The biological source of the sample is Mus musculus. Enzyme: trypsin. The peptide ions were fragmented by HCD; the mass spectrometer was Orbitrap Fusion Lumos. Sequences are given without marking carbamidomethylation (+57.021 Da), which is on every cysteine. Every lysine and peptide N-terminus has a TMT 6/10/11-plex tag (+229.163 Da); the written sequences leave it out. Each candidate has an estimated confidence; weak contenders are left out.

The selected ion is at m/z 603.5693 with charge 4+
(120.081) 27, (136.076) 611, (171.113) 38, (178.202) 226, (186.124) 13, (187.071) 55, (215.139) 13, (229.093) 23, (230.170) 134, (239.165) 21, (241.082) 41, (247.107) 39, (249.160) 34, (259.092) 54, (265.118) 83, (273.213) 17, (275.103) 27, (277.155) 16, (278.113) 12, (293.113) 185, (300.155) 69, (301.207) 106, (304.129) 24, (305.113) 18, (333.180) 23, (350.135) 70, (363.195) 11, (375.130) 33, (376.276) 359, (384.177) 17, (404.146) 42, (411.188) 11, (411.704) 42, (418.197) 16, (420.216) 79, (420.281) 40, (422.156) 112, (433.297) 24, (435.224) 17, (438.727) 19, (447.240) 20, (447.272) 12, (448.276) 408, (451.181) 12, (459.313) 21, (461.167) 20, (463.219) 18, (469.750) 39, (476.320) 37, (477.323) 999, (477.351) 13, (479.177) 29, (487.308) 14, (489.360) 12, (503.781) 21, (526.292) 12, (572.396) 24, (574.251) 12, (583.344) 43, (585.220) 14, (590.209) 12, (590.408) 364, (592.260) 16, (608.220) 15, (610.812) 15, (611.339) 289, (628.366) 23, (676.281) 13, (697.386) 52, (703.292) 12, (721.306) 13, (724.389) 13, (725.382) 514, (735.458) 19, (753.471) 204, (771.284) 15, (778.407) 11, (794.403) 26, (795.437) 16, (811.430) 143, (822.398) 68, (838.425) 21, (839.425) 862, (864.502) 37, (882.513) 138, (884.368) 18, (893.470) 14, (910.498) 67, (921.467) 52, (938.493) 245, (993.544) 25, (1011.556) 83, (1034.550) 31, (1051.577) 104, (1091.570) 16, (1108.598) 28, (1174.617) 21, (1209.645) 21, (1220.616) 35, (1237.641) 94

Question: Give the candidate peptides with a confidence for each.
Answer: AFYNNVLGEYEEYITK (confidence 0.99)

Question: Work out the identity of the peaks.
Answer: y1 at 376.276, y2 at 477.323, y2++ at 239.165, y3 at 590.408, y4 at 753.471, y5 at 882.513, y6 at 1011.556, y7 at 1174.617, b1 at 301.207, b2 at 448.276, b3 at 611.339, b4 at 725.382, b5 at 839.425, b6 at 938.493, b7 at 1051.577, b8 at 1108.598, b9 at 1237.641, y2-H2O at 459.313, y3-H2O at 572.396, y4-H2O at 735.458, y5-H2O at 864.502, y6-H2O at 993.544, y11-NH3++ at 778.407, b5-NH3 at 822.398, b6-NH3 at 921.467, b7-NH3 at 1034.550, b8-NH3 at 1091.570, b9-NH3 at 1220.616, a1 at 273.213, a2 at 420.281, a3 at 583.344, a4 at 697.386, a5 at 811.430, a6 at 910.498, a9 at 1209.645, LG internal at 171.113, GE internal at 187.071, IT internal at 215.139, NN internal at 229.093, EE-H2O internal at 241.082, YI-CO internal at 249.160, EE internal at 259.092, EY-CO internal at 265.118, EY-H2O internal at 275.103, YI internal at 277.155, YN internal at 278.113, EY internal at 293.113, LGE internal at 300.155, GEY internal at 350.135, EYE-H2O internal at 404.146, EYE internal at 422.156, LGEY internal at 463.219, GEYE internal at 479.177, YEEY internal at 585.220, imm(F) at 120.081, imm(Y) at 136.076, intact tag at 230.170

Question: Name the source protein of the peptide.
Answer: Ornithine aminotransferase, mitochondrial (Oat, P29758), residues 114 to 129.